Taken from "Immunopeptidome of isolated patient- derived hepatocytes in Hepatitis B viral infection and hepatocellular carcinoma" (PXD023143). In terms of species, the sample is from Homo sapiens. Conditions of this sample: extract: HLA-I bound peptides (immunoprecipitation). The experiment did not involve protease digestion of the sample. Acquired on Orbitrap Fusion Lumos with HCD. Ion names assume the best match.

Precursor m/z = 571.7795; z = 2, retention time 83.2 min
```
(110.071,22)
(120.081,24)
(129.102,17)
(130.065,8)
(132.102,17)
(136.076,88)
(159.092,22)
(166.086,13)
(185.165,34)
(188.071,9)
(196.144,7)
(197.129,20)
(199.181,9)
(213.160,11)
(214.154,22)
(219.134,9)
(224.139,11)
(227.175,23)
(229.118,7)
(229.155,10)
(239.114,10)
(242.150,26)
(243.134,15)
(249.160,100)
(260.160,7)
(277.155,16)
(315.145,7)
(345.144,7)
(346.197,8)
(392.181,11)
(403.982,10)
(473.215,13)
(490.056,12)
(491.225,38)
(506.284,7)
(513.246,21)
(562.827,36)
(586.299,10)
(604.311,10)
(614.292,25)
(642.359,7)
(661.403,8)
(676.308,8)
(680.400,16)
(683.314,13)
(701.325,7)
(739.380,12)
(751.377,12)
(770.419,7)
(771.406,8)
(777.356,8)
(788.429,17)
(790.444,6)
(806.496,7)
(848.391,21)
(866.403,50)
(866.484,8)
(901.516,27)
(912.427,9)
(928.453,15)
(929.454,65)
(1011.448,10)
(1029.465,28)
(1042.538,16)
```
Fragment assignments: y_1 +F 166.086 | y_4 +HTS 491.225 | y_5 +I 604.311 | y_6 +F 751.377 | y_7 +D 866.403 | y_8 +Y 1029.465 | b_2 +LY 277.155 | b_3 +D 392.181 | y_4-H2O 473.215 | y_5-H2O 586.299 | y_7-H2O 848.391 | y_8-H2O 1011.448 | a_2 249.160 | internal HT 239.114 | internal DFIH 513.246 | immonium H 110.071 | immonium F 120.081 | immonium Y 136.076
Call: LYDFIHTSF
P(correct): 99%
Modified residues: none | Formula: C56H75N11O15 | Theoretical neutral mass: 1141.5444 Da | Explained intensity: 43% | Bond coverage: 6 of 8 | Organism: Homo sapiens